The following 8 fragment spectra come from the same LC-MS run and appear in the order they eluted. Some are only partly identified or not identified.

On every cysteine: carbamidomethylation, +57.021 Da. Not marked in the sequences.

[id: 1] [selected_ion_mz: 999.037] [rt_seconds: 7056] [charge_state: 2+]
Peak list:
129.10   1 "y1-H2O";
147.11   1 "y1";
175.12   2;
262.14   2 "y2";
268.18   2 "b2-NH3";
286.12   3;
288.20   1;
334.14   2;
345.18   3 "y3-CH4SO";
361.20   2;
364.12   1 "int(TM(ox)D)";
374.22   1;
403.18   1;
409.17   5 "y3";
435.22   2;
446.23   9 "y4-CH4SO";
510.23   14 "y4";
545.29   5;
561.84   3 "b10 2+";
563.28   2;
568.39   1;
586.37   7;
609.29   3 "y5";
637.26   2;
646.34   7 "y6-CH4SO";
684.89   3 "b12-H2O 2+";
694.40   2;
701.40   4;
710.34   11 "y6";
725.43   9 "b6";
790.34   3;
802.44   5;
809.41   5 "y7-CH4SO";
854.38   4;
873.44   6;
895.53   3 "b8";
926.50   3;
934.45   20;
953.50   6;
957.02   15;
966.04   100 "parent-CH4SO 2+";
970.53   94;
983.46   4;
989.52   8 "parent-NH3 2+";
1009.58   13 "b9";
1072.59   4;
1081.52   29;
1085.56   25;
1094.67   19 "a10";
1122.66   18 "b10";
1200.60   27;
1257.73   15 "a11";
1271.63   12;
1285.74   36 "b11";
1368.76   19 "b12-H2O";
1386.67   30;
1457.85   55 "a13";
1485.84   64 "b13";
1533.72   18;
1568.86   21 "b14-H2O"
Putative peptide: KRPTLEGLNIYTVTM(ox)DK picked at isotope +2
Confidence: confident
Intensity explained: 57%
From protein: SRS domain-containing protein (TGRH88_038660, A0A7J6K0Q8)
Observed mass: 1996.059 Da (M+2 peak)

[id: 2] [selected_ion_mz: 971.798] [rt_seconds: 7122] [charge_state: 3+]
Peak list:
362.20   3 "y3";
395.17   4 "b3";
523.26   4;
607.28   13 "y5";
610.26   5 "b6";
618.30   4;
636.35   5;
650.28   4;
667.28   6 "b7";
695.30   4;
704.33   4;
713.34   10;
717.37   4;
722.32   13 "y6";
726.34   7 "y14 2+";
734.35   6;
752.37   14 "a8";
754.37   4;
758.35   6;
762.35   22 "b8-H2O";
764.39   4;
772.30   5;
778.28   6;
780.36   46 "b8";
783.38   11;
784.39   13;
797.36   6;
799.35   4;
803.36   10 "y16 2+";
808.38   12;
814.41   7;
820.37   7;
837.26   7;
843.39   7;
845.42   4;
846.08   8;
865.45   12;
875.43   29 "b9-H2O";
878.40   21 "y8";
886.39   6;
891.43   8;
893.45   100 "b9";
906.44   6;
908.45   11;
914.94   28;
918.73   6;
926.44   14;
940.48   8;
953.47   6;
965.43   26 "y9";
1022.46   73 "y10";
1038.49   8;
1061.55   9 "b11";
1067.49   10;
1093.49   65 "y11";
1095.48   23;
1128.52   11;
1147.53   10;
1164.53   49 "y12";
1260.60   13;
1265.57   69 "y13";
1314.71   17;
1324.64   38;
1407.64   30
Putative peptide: EQHSGAGLIPATSGPGWTAAGSGVDNMSQK picked at isotope +2
Confidence: confident
Intensity explained: 58%
From protein: MIF4G domain-containing protein (TGRH88_003350, A0A7J6KE75)
Observed mass: 2912.372 Da (M+2 peak)

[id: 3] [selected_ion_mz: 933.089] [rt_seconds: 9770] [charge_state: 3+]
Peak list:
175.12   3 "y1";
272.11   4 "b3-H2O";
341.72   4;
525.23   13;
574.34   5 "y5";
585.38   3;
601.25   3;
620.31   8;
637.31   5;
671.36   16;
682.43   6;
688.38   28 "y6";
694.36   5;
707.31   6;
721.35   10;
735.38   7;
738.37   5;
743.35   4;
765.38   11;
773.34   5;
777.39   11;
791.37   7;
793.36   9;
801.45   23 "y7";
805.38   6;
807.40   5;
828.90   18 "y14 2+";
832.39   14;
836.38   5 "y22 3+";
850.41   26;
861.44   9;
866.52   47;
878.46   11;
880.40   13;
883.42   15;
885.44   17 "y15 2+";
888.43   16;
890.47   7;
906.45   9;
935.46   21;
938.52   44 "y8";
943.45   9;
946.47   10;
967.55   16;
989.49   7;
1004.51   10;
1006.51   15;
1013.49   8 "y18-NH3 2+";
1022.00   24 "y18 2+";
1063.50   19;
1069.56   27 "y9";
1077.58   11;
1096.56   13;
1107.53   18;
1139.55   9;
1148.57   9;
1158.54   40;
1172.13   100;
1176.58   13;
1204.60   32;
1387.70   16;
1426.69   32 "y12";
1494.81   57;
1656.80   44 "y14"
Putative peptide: MSAETSM(ox)GTDITEEDLMHINTLANR picked at isotope +1
Confidence: probable
Intensity explained: 27%
From protein: Nucleolar protein NOP5, putative (BN1205_043760, B9QF67)
Observed mass: 2796.245 Da (M+1 peak)

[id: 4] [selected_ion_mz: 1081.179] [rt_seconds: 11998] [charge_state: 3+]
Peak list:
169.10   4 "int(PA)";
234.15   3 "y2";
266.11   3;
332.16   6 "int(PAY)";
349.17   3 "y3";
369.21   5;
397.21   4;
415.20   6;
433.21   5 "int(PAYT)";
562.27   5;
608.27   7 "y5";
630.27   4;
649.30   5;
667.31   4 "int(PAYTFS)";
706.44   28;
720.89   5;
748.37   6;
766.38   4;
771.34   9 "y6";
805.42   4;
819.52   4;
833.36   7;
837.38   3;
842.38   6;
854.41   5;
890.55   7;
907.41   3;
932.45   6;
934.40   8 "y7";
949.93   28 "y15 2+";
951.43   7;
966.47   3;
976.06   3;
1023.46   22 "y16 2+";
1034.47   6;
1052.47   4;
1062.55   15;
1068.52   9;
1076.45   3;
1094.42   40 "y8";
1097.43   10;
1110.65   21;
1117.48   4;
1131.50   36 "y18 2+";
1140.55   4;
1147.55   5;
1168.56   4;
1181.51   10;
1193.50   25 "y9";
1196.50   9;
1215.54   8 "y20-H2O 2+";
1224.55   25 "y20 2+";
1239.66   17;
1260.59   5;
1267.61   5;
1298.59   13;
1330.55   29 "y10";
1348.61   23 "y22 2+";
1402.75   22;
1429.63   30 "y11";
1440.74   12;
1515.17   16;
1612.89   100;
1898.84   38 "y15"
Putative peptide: VLPAYTFSVSEFPEKDVHVCYYCVDSK picked at isotope +2
Confidence: confident
Intensity explained: 45%
From protein: SRS domain-containing protein (TGRH88_038660, A0A7J6K0Q8)
Observed mass: 3240.515 Da (M+2 peak)

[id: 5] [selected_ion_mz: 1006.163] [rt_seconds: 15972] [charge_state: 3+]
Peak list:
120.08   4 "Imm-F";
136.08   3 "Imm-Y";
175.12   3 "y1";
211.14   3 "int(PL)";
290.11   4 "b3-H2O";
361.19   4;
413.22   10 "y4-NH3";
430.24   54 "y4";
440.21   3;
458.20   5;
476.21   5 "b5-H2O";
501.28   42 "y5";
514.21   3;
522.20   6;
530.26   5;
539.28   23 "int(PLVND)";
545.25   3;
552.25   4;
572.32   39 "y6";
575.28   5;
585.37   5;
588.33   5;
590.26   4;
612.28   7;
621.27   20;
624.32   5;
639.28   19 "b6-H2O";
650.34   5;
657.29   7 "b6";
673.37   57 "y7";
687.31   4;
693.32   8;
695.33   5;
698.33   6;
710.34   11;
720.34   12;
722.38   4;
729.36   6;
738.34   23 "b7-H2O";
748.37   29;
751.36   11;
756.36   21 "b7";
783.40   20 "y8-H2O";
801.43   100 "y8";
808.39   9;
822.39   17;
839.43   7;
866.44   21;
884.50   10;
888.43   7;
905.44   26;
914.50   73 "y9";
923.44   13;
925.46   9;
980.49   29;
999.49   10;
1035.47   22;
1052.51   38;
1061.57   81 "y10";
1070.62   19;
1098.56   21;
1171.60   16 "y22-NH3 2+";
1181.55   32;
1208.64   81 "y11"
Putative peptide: YGSVSYVPLVNDPDATEFFIQTAAPASR picked at isotope +1
Confidence: possible
Runners-up: YGSVSYVPLVN(deam)DPDATEFFIQTAAPASR (unlikely)
A deamidated peptide is hard to tell from a heavier isotope of the unmodified one.
From protein: Amidohydrolase domain-containing protein (BN1205_034800, A0A125YWW1)
Observed mass: 3015.467 Da (M+1 peak)

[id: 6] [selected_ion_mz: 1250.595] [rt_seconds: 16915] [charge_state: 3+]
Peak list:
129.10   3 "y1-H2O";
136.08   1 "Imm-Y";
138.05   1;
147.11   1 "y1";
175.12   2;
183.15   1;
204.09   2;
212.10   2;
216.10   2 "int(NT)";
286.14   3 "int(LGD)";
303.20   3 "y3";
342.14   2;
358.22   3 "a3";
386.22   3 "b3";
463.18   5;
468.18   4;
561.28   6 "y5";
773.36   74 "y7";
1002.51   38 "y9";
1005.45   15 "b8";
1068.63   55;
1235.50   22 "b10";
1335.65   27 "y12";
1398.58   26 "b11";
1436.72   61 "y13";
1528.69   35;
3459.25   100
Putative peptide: KWADFELDDDYELGDLVNTATGFETKPDEEGVK picked at isotope +3
Confidence: probable
Runners-up: KWADFELDDDYELGDLVN(deam)TATGFETKPDEEGVK picked at isotope +2 (unlikely)
A deamidated peptide is hard to tell from a heavier isotope of the unmodified one.
Intensity explained: 58%
From protein: Eukaryotic translation initiation factor 3 subunit G (BN1205_013280, A0A0F7UU07)
Observed mass: 3748.763 Da (M+3 peak)

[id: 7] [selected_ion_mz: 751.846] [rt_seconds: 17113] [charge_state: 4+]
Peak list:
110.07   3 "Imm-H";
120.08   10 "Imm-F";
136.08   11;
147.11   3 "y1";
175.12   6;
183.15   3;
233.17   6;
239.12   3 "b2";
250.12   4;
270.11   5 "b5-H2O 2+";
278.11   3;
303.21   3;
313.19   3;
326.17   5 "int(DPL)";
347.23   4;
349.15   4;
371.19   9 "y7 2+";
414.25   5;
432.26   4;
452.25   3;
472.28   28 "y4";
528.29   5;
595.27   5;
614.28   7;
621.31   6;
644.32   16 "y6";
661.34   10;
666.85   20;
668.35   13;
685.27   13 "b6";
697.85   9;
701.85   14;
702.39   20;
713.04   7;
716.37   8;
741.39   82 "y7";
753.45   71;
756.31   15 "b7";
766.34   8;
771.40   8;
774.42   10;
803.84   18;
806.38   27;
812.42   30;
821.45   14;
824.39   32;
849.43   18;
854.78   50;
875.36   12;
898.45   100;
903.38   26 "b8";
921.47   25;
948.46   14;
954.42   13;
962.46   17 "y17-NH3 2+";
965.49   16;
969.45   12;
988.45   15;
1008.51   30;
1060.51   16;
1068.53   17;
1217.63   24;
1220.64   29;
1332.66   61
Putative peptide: THTCGQAFCLSMFDHWAIVPGDPLDK picked at isotope +1
Confidence: probable
Intensity explained: 22%
Observed mass: 3003.355 Da (M+1 peak)

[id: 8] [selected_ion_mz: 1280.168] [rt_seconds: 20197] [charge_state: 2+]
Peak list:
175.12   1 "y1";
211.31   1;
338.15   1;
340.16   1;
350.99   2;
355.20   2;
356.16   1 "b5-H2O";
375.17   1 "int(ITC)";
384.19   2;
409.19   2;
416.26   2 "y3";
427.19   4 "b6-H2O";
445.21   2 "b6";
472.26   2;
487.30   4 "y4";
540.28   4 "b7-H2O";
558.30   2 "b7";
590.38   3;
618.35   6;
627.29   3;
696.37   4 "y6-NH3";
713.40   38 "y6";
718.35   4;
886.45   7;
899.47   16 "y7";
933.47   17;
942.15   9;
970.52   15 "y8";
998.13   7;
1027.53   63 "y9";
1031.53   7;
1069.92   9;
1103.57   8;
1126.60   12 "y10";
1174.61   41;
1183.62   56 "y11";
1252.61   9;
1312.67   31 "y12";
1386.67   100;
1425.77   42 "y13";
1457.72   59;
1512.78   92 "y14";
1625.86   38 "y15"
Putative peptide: SAAGSAITCLLSLEGVGAWPEALQR picked at isotope +2
Confidence: confident
Intensity explained: 59%
From protein: HEAT repeat-containing protein (BN1205_037700, A0A0F7V611)
Observed mass: 2558.321 Da (M+2 peak)

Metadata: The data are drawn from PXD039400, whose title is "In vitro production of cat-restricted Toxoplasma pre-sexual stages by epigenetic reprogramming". Species listed for the study: Homo sapiens and Toxoplasma gondii RH. Sample conditions: strain: RH AP2XII-1 mAID / AP2XI-2 mAID; material: infected human foreskin fibroblast cells; genotype: AP2XII-1 and AP2XI-2 conditional double knockdown (auxin-inducible degron); treatment: indole-3-acetic acid (AP2 depletion); time: 48 h; medium: DMEM with 10% fetal bovine serum. The protease here was trypsin. Instrument | Q Exactive HF.